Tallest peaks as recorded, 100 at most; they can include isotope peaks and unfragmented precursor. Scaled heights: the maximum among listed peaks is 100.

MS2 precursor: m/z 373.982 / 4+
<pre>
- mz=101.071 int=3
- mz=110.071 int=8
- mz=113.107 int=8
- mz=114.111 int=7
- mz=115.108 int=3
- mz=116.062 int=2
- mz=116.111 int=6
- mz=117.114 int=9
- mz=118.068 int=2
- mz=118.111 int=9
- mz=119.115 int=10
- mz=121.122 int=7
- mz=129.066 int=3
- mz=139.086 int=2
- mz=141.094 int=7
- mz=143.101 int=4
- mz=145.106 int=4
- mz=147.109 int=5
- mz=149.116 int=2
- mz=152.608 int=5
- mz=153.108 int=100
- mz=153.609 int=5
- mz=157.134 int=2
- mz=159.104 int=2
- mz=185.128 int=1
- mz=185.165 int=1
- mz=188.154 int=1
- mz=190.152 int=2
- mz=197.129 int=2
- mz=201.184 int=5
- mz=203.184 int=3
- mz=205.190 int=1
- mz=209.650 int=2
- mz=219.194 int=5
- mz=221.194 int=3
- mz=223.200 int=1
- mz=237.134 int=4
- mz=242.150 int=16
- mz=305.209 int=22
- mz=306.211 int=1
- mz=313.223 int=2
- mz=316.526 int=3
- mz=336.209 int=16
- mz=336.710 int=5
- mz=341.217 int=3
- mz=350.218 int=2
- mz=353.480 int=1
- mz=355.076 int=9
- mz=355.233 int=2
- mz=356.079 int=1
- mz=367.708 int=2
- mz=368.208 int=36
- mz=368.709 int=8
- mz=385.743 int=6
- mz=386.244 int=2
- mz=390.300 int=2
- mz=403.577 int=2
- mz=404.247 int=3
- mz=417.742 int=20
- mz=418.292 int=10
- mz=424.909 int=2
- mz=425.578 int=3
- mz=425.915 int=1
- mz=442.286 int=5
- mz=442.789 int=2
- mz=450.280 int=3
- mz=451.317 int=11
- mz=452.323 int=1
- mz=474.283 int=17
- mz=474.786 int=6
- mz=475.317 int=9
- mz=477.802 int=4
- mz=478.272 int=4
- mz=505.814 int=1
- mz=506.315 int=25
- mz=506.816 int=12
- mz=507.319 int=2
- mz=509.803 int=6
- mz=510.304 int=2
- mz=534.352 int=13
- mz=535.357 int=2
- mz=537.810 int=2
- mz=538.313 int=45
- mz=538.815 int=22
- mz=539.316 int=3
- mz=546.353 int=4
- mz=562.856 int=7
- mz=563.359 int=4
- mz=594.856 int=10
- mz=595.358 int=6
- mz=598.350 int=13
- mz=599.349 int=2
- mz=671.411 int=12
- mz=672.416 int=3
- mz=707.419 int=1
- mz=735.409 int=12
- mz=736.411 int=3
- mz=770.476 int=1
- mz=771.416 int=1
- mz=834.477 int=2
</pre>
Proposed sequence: [iTRAQ8plex]-LGALVHM[Oxidation]K[iTRAQ8plex] - 0.99
PTMs: an iTRAQ 8-plex tag on the N-terminus, oxidation on M7 and an iTRAQ 8-plex tag on K8
Calculated monoisotopic mass: 1491.9057 Da
Cleavages seen: 7 of 7
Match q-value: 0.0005
Protein: 60S ribosomal protein L7a (PHATRDRAFT_23079, B7GA10)
Residues: 179-186
Order not fixed by the main ion series: none
Annotation: 110.071 (immonium H) | 113.107 (tag reporter) | 114.111 (tag reporter) | 115.108 (tag reporter) | 116.111 (tag reporter) | 117.114 (tag reporter) | 118.111 (tag reporter) | 119.115 (tag reporter) | 121.122 (tag reporter) | 242.150 (GAL internal) | 305.209 (cleaved tag) | 306.211 (cleaved tag iso1) | 316.526 (y5+++) | 336.209 (y3-CH4SO++) | 336.710 (y3-CH4SO++ iso1) | 341.217 (GALV internal) | 350.218 (LVH internal) | 368.208 (y3++) | 368.709 (y3++ iso1) | 385.743 (y4-CH4SO++) | 386.244 (y4-CH4SO++ iso1) | 390.300 (a1) | 417.742 (y4++) | 418.292 (b1) | 442.286 (y5-CH4SO++) | 442.789 (y5-CH4SO++ iso1) | 451.317 (y1) | 452.323 (y1 iso1) | 474.283 (y5++) | 474.786 (y5++ iso1) | 475.317 (b2) | 477.802 (y6-CH4SO++) | 506.315 (y7-CH4SO++) | 506.816 (y7-CH4SO++ iso1) | 507.319 (y7-CH4SO++ iso2) | 509.803 (y6++) | 510.304 (y6++ iso1) | 534.352 (y2-CH4SO) | 535.357 (y2-CH4SO iso1) | 538.313 (y7++) | 538.815 (y7++ iso1) | 539.316 (y7++ iso2) | 546.353 (b3) | 598.350 (y2) | 599.349 (y2 iso1) | 671.411 (y3-CH4SO) | 672.416 (y3-CH4SO iso1) | 735.409 (y3) | 736.411 (y3 iso1) | 770.476 (y4-CH4SO) | 834.477 (y4)

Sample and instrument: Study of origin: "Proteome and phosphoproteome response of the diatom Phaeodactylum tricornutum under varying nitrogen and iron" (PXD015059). The analysed material came from Phaeodactylum tricornutum. Sample details: material: cells. Peptides were produced with trypsin as the protease. Mass spectrometer: LTQ Orbitrap Velos.